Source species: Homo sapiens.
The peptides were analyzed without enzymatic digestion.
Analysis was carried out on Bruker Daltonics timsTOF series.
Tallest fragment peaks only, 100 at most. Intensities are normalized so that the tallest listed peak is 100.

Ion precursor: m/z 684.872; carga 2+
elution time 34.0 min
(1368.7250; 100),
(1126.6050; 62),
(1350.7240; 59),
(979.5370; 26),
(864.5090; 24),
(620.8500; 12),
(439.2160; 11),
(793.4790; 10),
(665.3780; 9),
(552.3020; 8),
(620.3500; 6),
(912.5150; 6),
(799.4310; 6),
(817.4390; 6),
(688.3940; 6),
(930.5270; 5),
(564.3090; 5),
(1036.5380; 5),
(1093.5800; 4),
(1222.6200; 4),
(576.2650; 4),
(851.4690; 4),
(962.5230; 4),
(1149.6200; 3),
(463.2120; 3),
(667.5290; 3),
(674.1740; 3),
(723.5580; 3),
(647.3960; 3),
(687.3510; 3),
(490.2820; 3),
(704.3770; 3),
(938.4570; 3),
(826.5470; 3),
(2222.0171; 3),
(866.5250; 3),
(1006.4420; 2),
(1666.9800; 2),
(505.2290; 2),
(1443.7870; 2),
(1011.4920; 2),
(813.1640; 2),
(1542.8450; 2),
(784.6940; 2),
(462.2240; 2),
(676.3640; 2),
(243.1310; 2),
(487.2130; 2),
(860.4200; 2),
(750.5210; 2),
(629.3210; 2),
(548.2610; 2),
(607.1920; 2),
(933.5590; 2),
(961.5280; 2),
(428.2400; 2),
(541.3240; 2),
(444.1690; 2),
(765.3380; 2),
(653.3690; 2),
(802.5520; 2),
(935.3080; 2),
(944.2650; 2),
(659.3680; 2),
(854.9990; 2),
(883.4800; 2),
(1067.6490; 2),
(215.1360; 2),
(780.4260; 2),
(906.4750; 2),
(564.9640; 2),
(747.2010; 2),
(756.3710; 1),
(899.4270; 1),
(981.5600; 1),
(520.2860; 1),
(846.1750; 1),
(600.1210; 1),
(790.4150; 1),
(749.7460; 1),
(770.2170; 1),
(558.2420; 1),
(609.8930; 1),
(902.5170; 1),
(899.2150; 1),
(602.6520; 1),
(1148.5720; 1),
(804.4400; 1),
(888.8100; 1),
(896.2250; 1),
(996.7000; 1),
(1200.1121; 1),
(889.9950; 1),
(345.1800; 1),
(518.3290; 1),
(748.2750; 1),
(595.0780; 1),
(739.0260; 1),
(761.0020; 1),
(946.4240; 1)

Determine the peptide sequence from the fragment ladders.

Precursor record: m/z 684.872 | charge 2+ | neutral mass 1367.729 Da.

y ladder from the C-terminus, baseline water + proton = 19.018:
y 439.2160: +420.1982 = an unresolved gap
y 552.3020: +113.0860 = L/I
y 665.3780: +113.0760 = L/I
y 793.4790: +128.1010 = K
y 864.5090: +71.0300 = A
y 979.5370: +115.0280 = D
y 1126.6050: +147.0680 = F
Between the last y ion and the whole peptide (MH+): 242.13 = maybe E + L/I, or K + N; order not shown

The b ladder begins at 1.007 (a proton) and is read from the N-terminus:
b2 243.1310: +242.1237 = maybe E + L/I, or K + N; order not shown
b4 505.2290: +262.0980 = maybe D + F, or M + M; order not shown
b5 576.2650: +71.0360 = A
b6 704.3770: +128.1120 = K
b8 930.5270: +226.1500 = maybe L/I + L/I
b9 1093.5800: +163.0530 = Y
b10 1222.6200: +129.0400 = E
Step from the last b ion to MH+ less water: 128.11 = K

Sequence with mass gaps: [gap 242.1237]FDAKLLYEK. Mass does not tell L from I, so L stands for either.

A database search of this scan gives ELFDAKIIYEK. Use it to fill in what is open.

242.1237: EL, 242.127 by calculation
Whole peptide: calculated 1367.734 Da, measured 1367.729.

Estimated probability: 99%
Annotation:
y3 +YEK: 439.2160
y4 +I: 552.3020
y5 +I: 665.3780
y6 +K: 793.4790
y7 +A: 864.5090
y8 +D: 979.5370
y8^2: 490.2820
y9 +F: 1126.6050
y10^2 +L: 620.3500
b2 +EL: 243.1310
b4 +FD: 505.2290
b5 +A: 576.2650
b6 +K: 704.3770
b7 +I: 817.4390
b8 +I: 930.5270
b9 +Y: 1093.5800
b10 +E: 1222.6200
y8-H2O: 961.5280
y8-NH3: 962.5230
b4-H2O: 487.2130
b5-H2O: 558.2420
b6-NH3: 687.3510
b7-H2O: 799.4310
b8-H2O: 912.5150
a2: 215.1360
a5: 548.2610
a8: 902.5170
p-NH3^2: 676.3640
p: 1368.7250
internal KIIY: 518.3290